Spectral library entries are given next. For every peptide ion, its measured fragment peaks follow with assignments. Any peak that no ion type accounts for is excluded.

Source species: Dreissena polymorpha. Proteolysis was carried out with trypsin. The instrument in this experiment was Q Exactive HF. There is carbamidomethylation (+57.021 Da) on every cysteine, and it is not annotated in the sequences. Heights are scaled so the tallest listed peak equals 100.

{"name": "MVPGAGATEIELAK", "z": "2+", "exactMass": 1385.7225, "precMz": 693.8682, "mz": [102.055,104.053,129.102,130.086,147.113,201.124,203.121,218.150,226.119,231.117,283.141,331.234,354.177,460.276,569.811,573.359,578.813,803.454,874.489,931.505,1002.543,1059.567,1156.625], "I": [11,15,74,14,34,20,78,23,40,19,19,15,18,13,18,12,100,29,19,40,36,64,37], "label": ["imm(E)","imm(M)","y1-H2O","y1-NH3","y1","y2-NH3","a2","y2","internal PGA","b2","internal PGAG","y3","internal PGAGA","y4","y12-H2O++","y5","y12++","y7","y8","y9","y10","y11","y12"]}
Confidence in the match: 99%